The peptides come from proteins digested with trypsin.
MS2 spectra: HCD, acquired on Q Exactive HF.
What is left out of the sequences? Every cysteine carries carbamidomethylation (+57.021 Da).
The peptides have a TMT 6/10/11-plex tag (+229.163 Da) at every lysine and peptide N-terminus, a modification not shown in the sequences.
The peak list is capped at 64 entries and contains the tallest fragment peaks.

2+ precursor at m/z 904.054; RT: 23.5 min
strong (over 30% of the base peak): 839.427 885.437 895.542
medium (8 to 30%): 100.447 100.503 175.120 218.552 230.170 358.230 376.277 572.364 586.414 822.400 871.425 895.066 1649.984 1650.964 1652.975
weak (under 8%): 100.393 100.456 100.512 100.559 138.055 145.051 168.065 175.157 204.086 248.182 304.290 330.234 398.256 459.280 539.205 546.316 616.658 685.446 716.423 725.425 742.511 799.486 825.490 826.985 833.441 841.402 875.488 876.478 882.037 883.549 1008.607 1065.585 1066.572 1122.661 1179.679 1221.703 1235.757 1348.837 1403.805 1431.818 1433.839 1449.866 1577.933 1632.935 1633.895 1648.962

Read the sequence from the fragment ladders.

Precursor (2+) at m/z 904.054: neutral mass 1806.093 Da.

y series (read from the C-terminus; start 19.018, water plus a proton):
y1 376.277: +357.259 = K(+229.16)
y3 586.414: +210.137 = possibly L/I + P
y4 742.511: +156.097 = R
y6 1008.607: +266.096 = possibly E + H
y7 1122.661: +114.054 = N
y8 1235.757: +113.096 = L/I
y9 1348.837: +113.080 = L/I
y10 1449.866: +101.029 = T
Interval from the last y ion to the full peptide (MH+): 357.23 = Q with the terminal +229.16

b series, reading in from the N-terminus, initial value a proton (1.007):
b1 358.230: +357.223 = Q with the terminal +229.16
b2 459.280: +101.050 = T
b3 572.364: +113.084 = L/I
b4 685.446: +113.082 = L/I
b5 799.486: +114.040 = N
b7 1065.585: +266.099 = possibly E + H
b8 1221.703: +156.118 = R
Gap between the last b ion and the whole peptide (MH+, less water): 567.39 = residues not identified by this step

The steps fix QTLLN<266.099>R<210.137>K, where a mass stands for residues that they leave open. L stands for leucine or isoleucine, which have the same mass.

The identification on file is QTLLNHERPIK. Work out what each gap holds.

HE weighs 266.102, for the gap of 266.099.
PI weighs 210.137, for the gap of 210.137.
Whole peptide: calculated 1806.088 Da, measured 1806.093.

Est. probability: 99%
Fragment ions: cleaved tag (230.17), a1 (330.23), b1 (358.23), y1 (376.28), b2 (459.28), b3 (572.36), y3 (586.41), b4 (685.45), b10^2 (716.42), y4 (742.51), b5 (799.49), prec-NH3^2 (895.54), y6 (1008.61), b7 (1065.59), y7 (1122.66), b8 (1221.70), y8 (1235.76), y9 (1348.84), b10 (1431.82), y10 (1449.87)